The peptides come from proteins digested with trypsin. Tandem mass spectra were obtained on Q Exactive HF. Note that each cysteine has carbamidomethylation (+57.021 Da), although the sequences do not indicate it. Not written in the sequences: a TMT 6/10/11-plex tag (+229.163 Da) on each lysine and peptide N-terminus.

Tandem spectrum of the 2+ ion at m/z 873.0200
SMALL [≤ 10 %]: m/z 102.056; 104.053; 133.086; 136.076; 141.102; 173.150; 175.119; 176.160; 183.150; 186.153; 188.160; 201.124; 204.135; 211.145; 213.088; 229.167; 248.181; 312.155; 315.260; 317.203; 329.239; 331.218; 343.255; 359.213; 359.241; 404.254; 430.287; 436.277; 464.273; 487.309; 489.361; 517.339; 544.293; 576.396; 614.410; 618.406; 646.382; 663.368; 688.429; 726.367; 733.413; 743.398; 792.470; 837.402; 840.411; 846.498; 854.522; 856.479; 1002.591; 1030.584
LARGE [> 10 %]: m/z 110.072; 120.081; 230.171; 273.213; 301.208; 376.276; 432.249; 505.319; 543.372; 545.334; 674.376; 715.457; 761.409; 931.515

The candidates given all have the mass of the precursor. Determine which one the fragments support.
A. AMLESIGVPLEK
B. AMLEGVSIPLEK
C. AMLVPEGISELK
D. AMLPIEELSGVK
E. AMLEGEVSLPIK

Chosen: A (AMLESIGVPLEK).

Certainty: 99%
Fragment matches: y1 (376.276); y2 (505.319); y3 (618.406); y4 (715.457); y6 2+ (436.277); b1 (301.208); b2 (432.249); b3 (545.334); b4 (674.376); b5 (761.409); b7 (931.515); b8 (1030.584); y2-H2O (487.309); y6-NH3 (854.522); b5-H2O (743.398); b6-H2O (856.479); a1 (273.213); a2 (404.254); a3 (517.339); a4 (646.382); a5 (733.413); a8 (1002.591); int(PL-CO) (183.150); int(SI) (201.124); int(PL) (211.145); imm(E) (102.056); imm(M) (104.053); tag ion (230.171)